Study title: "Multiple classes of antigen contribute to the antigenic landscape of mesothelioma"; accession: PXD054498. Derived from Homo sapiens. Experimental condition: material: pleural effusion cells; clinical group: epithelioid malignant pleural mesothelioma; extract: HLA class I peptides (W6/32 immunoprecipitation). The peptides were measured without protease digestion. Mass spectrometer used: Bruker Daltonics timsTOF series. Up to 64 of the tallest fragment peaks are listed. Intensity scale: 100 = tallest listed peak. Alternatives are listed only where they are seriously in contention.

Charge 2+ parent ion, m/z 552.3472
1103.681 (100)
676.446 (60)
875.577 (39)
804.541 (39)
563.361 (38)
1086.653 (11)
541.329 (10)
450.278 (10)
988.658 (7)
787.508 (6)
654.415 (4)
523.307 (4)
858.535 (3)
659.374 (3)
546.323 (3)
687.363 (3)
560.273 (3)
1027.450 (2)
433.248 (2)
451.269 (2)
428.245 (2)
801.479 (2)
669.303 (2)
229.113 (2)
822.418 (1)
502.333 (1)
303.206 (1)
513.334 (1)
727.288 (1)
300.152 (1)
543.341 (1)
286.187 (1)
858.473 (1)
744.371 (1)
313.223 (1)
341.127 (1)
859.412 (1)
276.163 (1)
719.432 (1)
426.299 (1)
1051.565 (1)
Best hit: DLAKIIFKR - very high
Modified residues: none | Calculated monoisotopic mass: 1102.6863 Da | Matched intensity: 89% | Cleavages seen: 7 of 8 | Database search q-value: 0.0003 | Protein match: Nuclear autoantigenic sperm protein (NASP, P49321) | Taxon: Homo sapiens | Neutral mass: 1102.680 Da | Order not shown by the fragments: K8-R9
Peaks accounted for: 229.113 (b2+), 276.163 (int FK), 286.187 (y2-NH3+), 300.152 (b3+), 303.206 (y2+), 313.223 (int LAK), 426.299 (int LAKI), 428.245 (b4+), 433.248 (y3-NH3+), 450.278 (y3+), 502.333 (int KIIF), 513.334 (a5+), 541.329 (b5+), 543.341 (parent-H2O++), 563.361 (y4+), 654.415 (b6+), 676.446 (y5+), 787.508 (y6-NH3+), 801.479 (b7+), 804.541 (y6+), 858.535 (y7-NH3+), 875.577 (y7+), 988.658 (y8+), 1103.681 (parent+)